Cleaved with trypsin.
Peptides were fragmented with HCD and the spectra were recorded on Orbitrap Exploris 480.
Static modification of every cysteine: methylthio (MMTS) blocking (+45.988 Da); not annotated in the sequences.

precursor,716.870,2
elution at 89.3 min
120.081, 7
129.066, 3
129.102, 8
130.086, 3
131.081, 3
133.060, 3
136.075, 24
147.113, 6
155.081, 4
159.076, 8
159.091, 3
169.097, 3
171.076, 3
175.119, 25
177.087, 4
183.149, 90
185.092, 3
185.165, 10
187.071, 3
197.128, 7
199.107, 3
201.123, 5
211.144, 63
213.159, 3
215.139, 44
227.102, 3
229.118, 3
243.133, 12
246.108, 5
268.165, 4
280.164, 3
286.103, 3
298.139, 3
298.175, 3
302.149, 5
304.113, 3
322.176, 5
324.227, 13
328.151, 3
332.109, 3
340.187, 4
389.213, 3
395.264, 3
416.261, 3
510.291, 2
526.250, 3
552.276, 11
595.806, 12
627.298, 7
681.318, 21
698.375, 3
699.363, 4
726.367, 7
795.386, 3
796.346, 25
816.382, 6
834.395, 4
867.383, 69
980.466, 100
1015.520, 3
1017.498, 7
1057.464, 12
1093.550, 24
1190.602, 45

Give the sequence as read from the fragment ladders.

For the precursor at m/z 716.870 in charge state 2+, the neutral mass is 1431.725 Da.

The y ladder begins at 19.018 (water plus a proton) and is read from the C-terminus:
y1 175.119: +156.101 = R
y3 389.213: +214.094 = a gap, perhaps D + V
y4 552.276: +163.063 = Y
y5 681.318: +129.042 = E
y6 796.346: +115.028 = D
y7 867.383: +71.037 = A
y8 980.466: +113.083 = L/I
y9 1093.550: +113.084 = L/I
y10 1190.602: +97.052 = P
From the last y ion to the whole peptide (MH+): 242.13 = a gap, perhaps E + L/I, or K + N

From a start of one proton (1.007), the b ions read from the N-terminal end:
b2 243.133: +242.126 = a gap, perhaps E + L/I, or K + N
b3 340.187: +97.054 = P

Sequence with mass gaps: [242.126]PLLADEY[214.094]R. L stands for leucine or isoleucine, which have the same mass.

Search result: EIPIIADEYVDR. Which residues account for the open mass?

The gap of 242.126 is EI, calculated 242.127.
The gap of 214.094 is VD, calculated 214.095.
The whole peptide comes to 1431.725 Da, against 1431.725 measured.

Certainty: 0.99
What each peak is:
m/z 175.12: y1
m/z 389.21: y3
m/z 552.28: y4
m/z 681.32: y5
m/z 796.35: y6
m/z 867.38: y7
m/z 980.47: y8
m/z 1093.55: y9
m/z 1190.60: y10
m/z 595.81: y10++
m/z 243.13: b2
m/z 340.19: b3
m/z 322.18: b3-H2O
m/z 215.14: a2
m/z 159.08: internal-AD-CO
m/z 183.15: internal-IP-CO
m/z 187.07: internal-AD
m/z 211.14: internal-IP
m/z 324.23: internal-IPI
m/z 395.26: internal-PIIA
m/z 510.29: internal-PIIAD
m/z 136.08: immonium Y